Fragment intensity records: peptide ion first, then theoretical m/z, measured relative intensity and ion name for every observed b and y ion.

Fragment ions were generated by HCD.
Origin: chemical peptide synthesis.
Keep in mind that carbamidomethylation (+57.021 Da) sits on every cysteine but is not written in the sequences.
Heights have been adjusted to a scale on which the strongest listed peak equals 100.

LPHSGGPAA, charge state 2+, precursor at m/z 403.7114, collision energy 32
717.37	15% (b8)
693.33	7% (y8)
646.33	1% (b7)
596.28	2% (y7)
549.28	100% (b6)
492.26	2% (b5)
459.22	1% (y6)
435.24	2% (b4)
359.19	2% (b8²⁺)
348.20	6% (b3)
323.67	13% (b7²⁺)
315.17	1% (y4)
275.14	1% (b6²⁺)
258.14	5% (y3)
211.14	2% (b2)
161.09	2% (y2)

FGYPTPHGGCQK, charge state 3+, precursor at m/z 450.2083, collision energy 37
981.46	14% (y9)
884.40	9% (y8)
783.36	84% (y7)
686.30	61% (y6)
549.24	100% (y5)
492.22	19% (y4)
491.23	6% (y9²⁺)
442.71	3% (y8²⁺)
435.20	9% (y3)
392.18	51% (y7²⁺)
343.66	74% (y6²⁺)
275.17	6% (y2)
205.10	23% (b2)
147.11	17% (y1)

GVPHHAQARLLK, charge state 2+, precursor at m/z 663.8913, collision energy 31
1180.67	1% (b11)
1170.69	3% (y10)
1073.63	6% (y9)
936.57	31% (y8)
799.51	17% (y7)
728.48	5% (y6)
635.38	1% (y11²⁺)
599.30	2% (b6)
590.84	7% (b11²⁺)
585.85	100% (y10²⁺)
537.32	10% (y9²⁺)
534.30	3% (b10²⁺)
529.38	1% (y4)
528.27	3% (b5)
477.75	1% (b9²⁺)
468.79	12% (y8²⁺)
399.70	1% (b8²⁺)
391.21	4% (b4)
373.28	1% (y3)
260.20	1% (y2)
254.15	1% (b3)
157.10	1% (b2)
147.11	2% (y1)

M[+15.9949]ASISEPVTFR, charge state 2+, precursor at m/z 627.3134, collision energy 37
1106.58	13% (y10)
1035.55	65% (y9)
948.51	44% (y8)
835.43	97% (y7)
748.40	18% (y6)
619.36	100% (y5)
522.30	3% (y4)
423.24	9% (y3)
322.19	7% (y2)
310.18	4% (y5²⁺)
306.11	18% (b3)
219.08	90% (b2)
175.12	20% (y1)

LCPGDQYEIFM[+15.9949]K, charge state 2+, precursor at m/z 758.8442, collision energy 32
1243.57	69% (y10)
1146.51	23% (y9)
1089.49	6% (y8)
974.47	9% (y7)
846.41	18% (y6)
702.30	11% (y11²⁺)
683.34	14% (y5)
622.29	100% (y10²⁺)
554.30	21% (y4)
543.22	3% (b5)
441.22	34% (y3)
294.15	29% (y2)
274.12	72% (b2)
147.11	18% (y1)

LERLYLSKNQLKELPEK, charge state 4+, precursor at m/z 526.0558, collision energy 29
865.00	11% (b14²⁺)
788.47	19% (b6)
743.43	10% (y6)
713.92	19% (y12²⁺)
675.38	50% (b5)
663.38	79% (y16³⁺)
657.37	86% (y11²⁺)
652.37	34% (b16³⁺)
623.35	11% (b10²⁺)
620.36	22% (y15³⁺)
615.33	39% (y5)
613.86	11% (y10²⁺)
609.36	17% (b15³⁺)
577.01	11% (b14³⁺)
559.32	14% (b9²⁺)
549.81	20% (y9²⁺)
539.31	10% (b13³⁺)
502.30	15% (b8²⁺)
486.29	14% (y4)
476.28	12% (y12³⁺)
438.59	12% (y11³⁺)
399.24	8% (b3)
373.21	27% (y3)
372.22	5% (y6²⁺)
338.19	8% (b5²⁺)
243.13	8% (b2)
187.11	14% (y3²⁺)
147.11	100% (y1)